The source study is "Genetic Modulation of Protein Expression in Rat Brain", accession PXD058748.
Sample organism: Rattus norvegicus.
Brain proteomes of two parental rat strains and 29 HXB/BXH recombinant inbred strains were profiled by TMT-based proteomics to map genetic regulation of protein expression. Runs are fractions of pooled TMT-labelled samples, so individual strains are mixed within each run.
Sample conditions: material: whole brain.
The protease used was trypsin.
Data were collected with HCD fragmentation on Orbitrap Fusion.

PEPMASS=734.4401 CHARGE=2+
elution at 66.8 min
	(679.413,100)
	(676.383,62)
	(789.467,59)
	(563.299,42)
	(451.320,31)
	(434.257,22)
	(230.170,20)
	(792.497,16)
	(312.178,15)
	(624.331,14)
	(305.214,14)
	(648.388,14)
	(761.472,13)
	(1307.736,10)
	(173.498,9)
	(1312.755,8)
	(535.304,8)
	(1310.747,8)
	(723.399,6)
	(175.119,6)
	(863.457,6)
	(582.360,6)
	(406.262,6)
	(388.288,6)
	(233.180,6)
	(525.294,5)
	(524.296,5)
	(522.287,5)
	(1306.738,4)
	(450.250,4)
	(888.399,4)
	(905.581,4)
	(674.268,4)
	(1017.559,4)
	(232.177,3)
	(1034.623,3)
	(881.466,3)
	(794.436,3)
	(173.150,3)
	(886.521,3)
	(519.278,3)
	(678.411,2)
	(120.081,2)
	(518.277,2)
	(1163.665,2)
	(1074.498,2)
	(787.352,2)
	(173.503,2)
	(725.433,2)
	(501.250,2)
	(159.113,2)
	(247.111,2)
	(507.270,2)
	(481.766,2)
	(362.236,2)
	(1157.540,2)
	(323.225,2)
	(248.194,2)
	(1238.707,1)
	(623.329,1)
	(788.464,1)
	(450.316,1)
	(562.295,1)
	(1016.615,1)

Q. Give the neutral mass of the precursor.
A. (m/z − 1.00728) × 2 = 1466.866 Da.

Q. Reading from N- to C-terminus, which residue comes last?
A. Lysine, written K.

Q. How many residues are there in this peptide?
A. 7 amino acid residues.

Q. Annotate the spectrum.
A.
y1	451.320
y2	582.360
y3	679.413
y4	792.497
y5	905.581
y6	1034.623
b1	434.257
b2	563.299
b3	676.383
b4	789.467
b5	886.521
b6	1017.559
y6-18	1016.615
a1	406.262
a2	535.304
a3	648.388
a4	761.472
prec-18^2	725.433
intact tag	305.214

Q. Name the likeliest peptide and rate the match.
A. (+304.21)-EELLPMK(+304.21) (99%)